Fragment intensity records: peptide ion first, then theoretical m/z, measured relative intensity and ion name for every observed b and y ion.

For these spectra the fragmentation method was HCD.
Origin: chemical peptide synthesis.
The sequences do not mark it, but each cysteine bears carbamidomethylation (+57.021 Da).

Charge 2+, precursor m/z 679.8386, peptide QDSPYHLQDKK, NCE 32
    275.208 = 100 y2
    558.296 = 59 y9^2+
    1028.552 = 53 y8
    147.113 = 49 y1
    768.436 = 46 y6
    631.377 = 42 y5
    244.093 = 34 b2
    514.780 = 33 y8^2+
    1115.584 = 31 y9
    841.384 = 29 b7
    390.235 = 21 y3
    331.125 = 20 b3
    518.293 = 20 y4
    931.500 = 17 y7
    1084.469 = 17 b9
    606.786 = 13 b10^2+
    615.809 = 10 y10^2+
    728.300 = 10 b6
    1230.611 = 9 y10
    384.722 = 6 y6^2+
    1212.564 = 5 b10
    466.253 = 4 y7^2+
    485.225 = 4 b8^2+

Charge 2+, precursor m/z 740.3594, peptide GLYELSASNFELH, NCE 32
    904.416 = 100 y8
    156.077 = 69 y1
    334.176 = 65 b3
    269.161 = 55 y2
    1017.500 = 49 y9
    463.219 = 42 b4
    746.347 = 41 y6
    817.384 = 41 y7
    398.203 = 27 y3
    1146.543 = 21 y10
    545.272 = 19 y4
    171.113 = 18 b2
    659.315 = 16 y5
    576.303 = 7 b5
    1309.606 = 6 y11
    509.254 = 3 y9^2+
    663.335 = 3 b6

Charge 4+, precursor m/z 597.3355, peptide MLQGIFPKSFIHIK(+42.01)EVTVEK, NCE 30
    714.737 = 100 y18^3+
    672.051 = 57 y17^3+
    848.985 = 54 y14^2+
    752.431 = 51 y19^3+
    245.132 = 28 b2
    922.519 = 26 y15^2+
    147.113 = 22 y1
    566.326 = 21 y14^3+
    615.349 = 19 y15^3+
    736.411 = 17 y12^2+
    1007.572 = 15 y17^2+
    874.488 = 14 y7
    276.155 = 10 y2
    987.572 = 10 y8
    562.819 = 9 y9^2+
    800.459 = 9 y13^2+
    375.224 = 7 y3
    494.290 = 7 y8^2+
    704.383 = 7 y6
    373.190 = 3 b3
    413.243 = 3 y10^3+
    476.271 = 3 y4
    575.340 = 3 y5

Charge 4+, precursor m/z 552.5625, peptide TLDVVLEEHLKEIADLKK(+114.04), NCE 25
    665.037 = 100 y16^3+
    215.139 = 26 b2
    593.672 = 26 y14^3+
    840.470 = 21 y13^2+
    890.004 = 18 y14^2+
    626.695 = 12 y15^3+
    783.928 = 12 y12^2+
    330.166 = 10 b3
    560.649 = 9 y13^3+
    688.399 = 8 y5
    702.732 = 7 y17^3+
    617.362 = 5 y4
    502.335 = 4 y3
    719.407 = 4 y11^2+
    401.245 = 3 y6^2+
    429.234 = 3 b4
    251.671 = 2 y3^2+
    261.156 = 2 y1
    522.954 = 2 y12^3+
    529.814 = 2 y8^2+
    586.356 = 2 y9^2+
    639.359 = 2 b11^2+
    654.885 = 2 y10^2+
    801.483 = 2 y6
    930.525 = 2 y7
    389.251 = 1 y2
    528.303 = 1 b5
    649.698 = 1 b17^3+
    853.454 = 1 b15^2+

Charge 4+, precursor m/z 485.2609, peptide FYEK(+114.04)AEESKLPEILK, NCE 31
    599.376 = 100 y5
    147.113 = 41 y1
    712.460 = 36 y6
    628.858 = 33 y11^2+
    311.139 = 29 b2
    464.297 = 26 y8^2+
    593.340 = 26 y10^2+
    260.197 = 25 y2
    300.192 = 25 y5^2+
    528.819 = 22 y9^2+
    373.281 = 19 y3
    597.656 = 18 y14^3+
    597.977 = 15 b14^3+
    749.927 = 13 y12^2+
    502.324 = 12 y4
    440.182 = 8 b3
    500.287 = 8 y12^3+
    682.320 = 8 b4
    753.357 = 8 b5
    341.663 = 7 b4^2+
    927.587 = 7 y8
    840.555 = 6 y7
    356.734 = 5 y6^2+
    420.781 = 5 y7^2+

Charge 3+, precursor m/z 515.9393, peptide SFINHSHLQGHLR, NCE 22
    656.355 = 100 y11^2+
    599.813 = 60 y10^2+
    235.108 = 26 b2
    542.792 = 15 y9^2+
    362.217 = 14 y6^2+
    610.342 = 14 y5
    468.738 = 10 b8^2+
    474.262 = 10 y8^2+
    482.283 = 9 y4
    412.196 = 7 b7^2+
    823.385 = 7 b7
    532.767 = 6 b9^2+
    723.426 = 3 y6
    729.889 = 3 y12^2+
    175.119 = 2 y1
    686.349 = 2 b12^2+

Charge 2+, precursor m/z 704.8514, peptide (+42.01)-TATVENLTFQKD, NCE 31
    994.484 = 100 y8
    262.140 = 97 y2
    771.388 = 64 b7
    316.150 = 63 b3
    638.314 = 50 y5
    537.267 = 47 y4
    1093.552 = 40 y9
    865.441 = 39 y7
    415.219 = 33 b4
    390.198 = 24 y3
    544.261 = 20 b5
    215.103 = 16 b2
    751.398 = 15 y6
    1194.600 = 13 y10

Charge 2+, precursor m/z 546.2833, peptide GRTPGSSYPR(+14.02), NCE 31
    777.389 = 100 y7
    389.198 = 54 y7^2+
    806.379 = 54 b8
    878.437 = 54 y8
    214.130 = 37 b2
    315.178 = 24 b3
    439.722 = 21 y8^2+
    189.135 = 19 y1
    680.336 = 18 y6
    903.432 = 17 b9
    643.316 = 14 b7
    286.187 = 12 y2
    623.315 = 9 y5
    536.283 = 8 y4
    449.251 = 5 y3
    517.773 = 5 y9^2+
    403.693 = 2 b8^2+
    452.220 = 2 b9^2+
    556.284 = 2 b6

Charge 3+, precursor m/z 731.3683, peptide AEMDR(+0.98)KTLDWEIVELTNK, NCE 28
    703.398 = 100 y6
    816.483 = 85 y7
    604.330 = 58 y5
    201.087 = 44 b2
    945.525 = 37 y8
    688.811 = 29 b11^2+
    475.287 = 25 y4
    362.203 = 23 y3
    1061.493 = 23 b9
    996.509 = 21 y16^2+
    261.156 = 16 y2
    1131.604 = 16 y9
    794.933 = 13 y13^2+
    1246.631 = 12 y10
    624.290 = 11 b10^2+
    930.989 = 11 y15^2+
    1247.573 = 10 b10
    1376.615 = 10 b11
    745.353 = 8 b12^2+
    447.154 = 7 b4
    873.475 = 7 y14^2+
    531.250 = 5 b9^2+
    566.306 = 5 y9^2+
    833.382 = 5 b7
    1460.763 = 5 y12
    147.113 = 4 y1
    352.203 = 4 y6^2+
    408.745 = 4 y7^2+
    332.127 = 3 b3
    604.240 = 3 b5

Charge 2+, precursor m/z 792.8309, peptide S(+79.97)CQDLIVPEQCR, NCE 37
    689.304 = 100 y5
    788.372 = 50 y6
    901.456 = 28 y7
    1129.567 = 18 y9
    1014.540 = 14 y8
    463.208 = 10 y3
    175.119 = 9 y1
    328.036 = 3 b2
    571.122 = 3 b4
    592.251 = 3 y4
    335.150 = 2 y2
    1257.626 = 2 y10

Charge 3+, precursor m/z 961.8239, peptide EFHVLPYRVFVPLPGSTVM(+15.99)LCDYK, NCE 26
    643.791 = 100 y11^2+
    1286.576 = 70 y11
    1129.571 = 65 y19^2+
    694.380 = 60 b11^2+
    1186.113 = 50 y20^2+
    414.177 = 42 b3
    513.246 = 36 b4
    799.448 = 36 b13^2+
    1387.752 = 35 b11
    626.330 = 28 b5
    1496.712 = 28 y13
    748.860 = 27 y13^2+
    1235.647 = 26 y21^2+
    742.906 = 25 b12^2+
    1597.889 = 23 b13
    644.846 = 21 b10^2+
    310.176 = 14 y2
    1189.523 = 8 y10
    571.311 = 6 b9^2+
    845.353 = 6 y6
    944.422 = 5 y7
    1132.501 = 5 y9
    1399.660 = 5 y12
    147.113 = 4 y1
    425.203 = 4 y3
    585.234 = 4 y4
    698.318 = 2 y5
    700.333 = 2 y12^2+
    798.394 = 2 y14^2+
    876.485 = 2 b15^2+
    999.513 = 2 y17^2+
    1045.469 = 2 y8
    1304.177 = 2 y22^2+
    1141.615 = 1 b9

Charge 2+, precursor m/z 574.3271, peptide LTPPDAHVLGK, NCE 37
    467.261 = 100 y9^2+
    836.462 = 85 y8
    418.735 = 73 y8^2+
    204.134 = 52 y2
    933.515 = 36 y9
    317.218 = 26 y3
    624.383 = 22 y6
    147.113 = 18 y1
    739.410 = 17 y7
    215.139 = 15 b2
    416.287 = 11 y4
    553.346 = 9 y5
    312.695 = 2 y6^2+

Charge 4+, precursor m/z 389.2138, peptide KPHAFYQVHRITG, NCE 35
    583.331 = 100 y5
    443.567 = 57 y11^3+
    446.272 = 56 y4
    682.399 = 49 y6
    292.169 = 48 y5^2+
    226.155 = 34 b2
    487.264 = 29 y8^2+
    177.087 = 23 y2
    475.918 = 23 y12^3+
    596.317 = 21 y10^2+
    810.458 = 21 y7
    560.799 = 15 y9^2+
    664.847 = 13 y11^2+
    341.703 = 12 y6^2+
    363.214 = 12 b3
    973.521 = 11 y8
    372.695 = 9 b6^2+
    405.733 = 6 y7^2+
    182.111 = 5 b3^2+
    1120.590 = 4 y9
    290.171 = 3 y3
    434.251 = 3 b4
    195.115 = 2 y5^3+
    228.138 = 2 y6^3+
    370.194 = 2 b9^3+
    374.201 = 2 y9^3+
    581.319 = 2 b5
    291.163 = 1 b5^2+